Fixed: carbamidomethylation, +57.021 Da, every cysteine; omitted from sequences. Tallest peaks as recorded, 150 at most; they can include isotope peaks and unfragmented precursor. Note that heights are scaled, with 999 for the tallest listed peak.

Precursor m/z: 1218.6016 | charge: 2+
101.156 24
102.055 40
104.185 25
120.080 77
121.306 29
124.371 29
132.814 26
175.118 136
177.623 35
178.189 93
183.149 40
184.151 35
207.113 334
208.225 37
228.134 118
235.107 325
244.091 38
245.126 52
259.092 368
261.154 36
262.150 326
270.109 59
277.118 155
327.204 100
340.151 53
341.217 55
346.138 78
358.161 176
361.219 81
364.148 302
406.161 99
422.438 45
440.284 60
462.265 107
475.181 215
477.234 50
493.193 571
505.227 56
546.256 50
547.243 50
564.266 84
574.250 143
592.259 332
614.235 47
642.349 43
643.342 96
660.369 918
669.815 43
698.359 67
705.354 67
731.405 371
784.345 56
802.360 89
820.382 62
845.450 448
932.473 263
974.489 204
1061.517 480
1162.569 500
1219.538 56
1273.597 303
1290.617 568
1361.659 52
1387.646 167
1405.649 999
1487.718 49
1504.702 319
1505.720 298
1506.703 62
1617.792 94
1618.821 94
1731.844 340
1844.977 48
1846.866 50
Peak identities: 175.12 y1, 262.15 y2, 361.22 y3, 462.27 y4, 660.37 y6, 731.41 y7, 845.45 y8, 974.49 y9, 1061.52 y10, 1162.57 y11, 1290.62 y12, 1405.65 y13, 1504.70 y14, 1617.79 y15, 1731.84 y16, 235.11 b2, 364.15 b3, 493.19 b4, 592.26 b5, 705.35 b6, 932.47 b8, 245.13 y2-NH3, 642.35 y6-H2O, 643.34 y6-NH3, 1273.60 y12-NH3, 1387.65 y13-H2O, 1487.72 y14-NH3, 346.14 b3-H2O, 475.18 b4-H2O, 574.25 b5-H2O, 802.36 b7-NH3, 207.11 a2, 564.27 a5, 228.13 int(IN), 244.09 int(DQ), 259.09 int(EE), 277.12 int(FE), 327.20 int(VIN), 340.15 int(EEV-H2O), 341.22 int(INL), 358.16 int(EEV), 406.16 int(FEE), 440.28 int(VINL), 505.23 int(FEEV), 102.06 Imm-E, 120.08 Imm-F
Top hit: SFEEVINLVDQTSENAPTTVSR 99%
PTMs: none; Calculated monoisotopic mass: 2435.1816 Da; Bond coverage: 19 of 21; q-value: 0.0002; Precursor neutral mass: 2435.189 Da; Order taken from the database: S1-F2, P17-T18

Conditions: Proteolysis was carried out with trypsin. The experiment used Orbitrap Fusion Lumos as its mass spectrometer.